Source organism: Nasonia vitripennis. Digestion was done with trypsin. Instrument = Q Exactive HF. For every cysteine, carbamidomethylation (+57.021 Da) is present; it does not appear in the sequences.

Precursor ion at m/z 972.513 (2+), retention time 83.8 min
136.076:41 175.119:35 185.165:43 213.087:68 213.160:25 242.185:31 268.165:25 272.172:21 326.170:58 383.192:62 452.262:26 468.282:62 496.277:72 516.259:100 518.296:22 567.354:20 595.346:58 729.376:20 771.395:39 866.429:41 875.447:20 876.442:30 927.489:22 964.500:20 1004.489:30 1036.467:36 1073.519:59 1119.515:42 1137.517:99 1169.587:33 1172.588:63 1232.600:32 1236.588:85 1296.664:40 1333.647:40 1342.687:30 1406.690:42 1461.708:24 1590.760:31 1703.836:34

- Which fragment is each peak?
  175.119 → y1
272.172 → y2
516.259 → y4
729.376 → y6
876.442 → y7
1036.467 → y8
1137.517 → y9
1236.588 → y10
1406.690 → y12
866.429 → y15^2
213.160 → b2
595.346 → b6
452.262 → y4-CH4SO
1073.519 → y9-CH4SO
1119.515 → y9-H2O
1172.588 → y10-CH4SO
1342.687 → y12-CH4SO
185.165 → a2
567.354 → a6
213.087 → int(PD)
326.170 → int(IPD)
383.192 → int(PDLG)
496.277 → int(PDLGI)

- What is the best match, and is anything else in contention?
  {"VIPDLGIVTCFNVPM[+15.9949]PR": "very likely, 90%"}
Looks chimeric with: LKLEQTLDELEDTLER/2 at m/z 973.01, with b2 242.185, y4 518.296, y7 875.447, y8 1004.489, y10 1232.600, y11 1333.647, y12 1461.708, y14 1703.836